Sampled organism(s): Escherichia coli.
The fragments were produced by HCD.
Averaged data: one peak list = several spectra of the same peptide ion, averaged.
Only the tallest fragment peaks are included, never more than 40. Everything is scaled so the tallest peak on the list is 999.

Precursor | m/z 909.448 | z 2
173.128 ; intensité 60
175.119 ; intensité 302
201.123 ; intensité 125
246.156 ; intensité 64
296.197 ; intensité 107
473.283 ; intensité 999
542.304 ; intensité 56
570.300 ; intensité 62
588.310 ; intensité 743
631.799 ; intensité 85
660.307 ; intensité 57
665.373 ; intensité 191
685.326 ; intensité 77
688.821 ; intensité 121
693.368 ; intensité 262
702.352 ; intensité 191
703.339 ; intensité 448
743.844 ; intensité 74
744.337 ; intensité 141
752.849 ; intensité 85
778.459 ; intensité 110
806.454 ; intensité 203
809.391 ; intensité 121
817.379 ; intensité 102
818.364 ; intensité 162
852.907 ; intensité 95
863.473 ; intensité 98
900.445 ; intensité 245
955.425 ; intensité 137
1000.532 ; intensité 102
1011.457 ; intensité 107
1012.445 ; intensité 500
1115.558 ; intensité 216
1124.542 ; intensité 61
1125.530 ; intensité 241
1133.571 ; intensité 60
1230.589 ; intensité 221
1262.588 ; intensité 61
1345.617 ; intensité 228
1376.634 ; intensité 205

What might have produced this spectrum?
1) LSIQGGHLGHDN[+0.9840]N[+0.9840]GGIAR [99%]

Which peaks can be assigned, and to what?
y1 175.119, y2 246.156, y5 473.283, y6 588.310, y7 703.339, y8 818.364, y9 955.425, y10 1012.445, y11 1125.530, y12 1262.588, y12^2 631.799, y13^2 660.307, y14 1376.634, y14^2 688.821, y15^2 752.849, y16^2 809.391, y17^2 852.907, b2 201.123, b7 693.368, b8 806.454, b9 863.473, b10 1000.532, b11 1115.558, b12 1230.589, b13 1345.617, y15-H2O^2 743.844, y15-NH3^2 744.337, b3-H2O 296.197, a2 173.128, a7 665.373, a8 778.459, parent-H2O^2 900.445